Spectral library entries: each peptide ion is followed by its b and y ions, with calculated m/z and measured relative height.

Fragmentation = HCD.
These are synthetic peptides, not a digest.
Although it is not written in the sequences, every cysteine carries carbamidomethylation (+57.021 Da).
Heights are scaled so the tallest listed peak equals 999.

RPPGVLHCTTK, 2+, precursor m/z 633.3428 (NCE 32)
• [147.113 278] "y1"
• [248.160 489] "y2"
• [254.161 120] "b2"
• [349.208 475] "y3"
• [379.227 512] "b7++"
• [408.235 32] "b4"
• [459.242 689] "b8++"
• [506.766 51] "y9++"
• [507.304 178] "b5"
• [509.239 606] "y4"
• [509.766 487] "b9++"
• [555.292 188] "y10++"
• [560.290 300] "b10++"
• [620.388 697] "b6"
• [646.298 335] "y5"
• [757.447 999] "b7"
• [759.382 101] "y6"
• [915.472 70] "y8"
• [917.477 296] "b8"
• [1012.524 143] "y9"
• [1018.525 233] "b9"
• [1109.577 428] "y10"
• [1119.573 110] "b10"

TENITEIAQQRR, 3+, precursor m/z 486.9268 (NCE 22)
• [175.119 9] "y1"
• [231.098 213] "b2"
• [329.691 7] "y5++"
• [345.140 40] "b3"
• [386.233 16] "y6++"
• [450.754 31] "y7++"
• [458.225 16] "b4"
• [501.278 278] "y8++"
• [557.820 129] "y9++"
• [614.841 999] "y10++"
• [679.363 108] "y11++"

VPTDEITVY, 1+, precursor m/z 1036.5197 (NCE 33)
• [182.081 14] "y1"
• [197.128 156] "b2"
• [281.150 33] "y2"
• [298.176 89] "b3"
• [382.197 13] "y3"
• [413.203 300] "b4"
• [542.246 999] "b5"
• [655.330 361] "b6"
• [756.377 238] "b7"
• [855.446 67] "b8"
• [937.451 14] "y8"

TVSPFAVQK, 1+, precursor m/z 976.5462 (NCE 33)
• [147.113 87] "y1"
• [201.123 107] "b2"
• [275.171 334] "y2"
• [288.155 167] "b3"
• [374.240 457] "y3"
• [385.208 45] "b4"
• [445.277 495] "y4"
• [532.277 109] "b5"
• [592.345 65] "y5"
• [603.314 442] "b6"
• [689.398 999] "y6"
• [702.382 161] "b7"
• [776.430 550] "y7"
• [830.441 45] "b8"
• [875.499 27] "y8"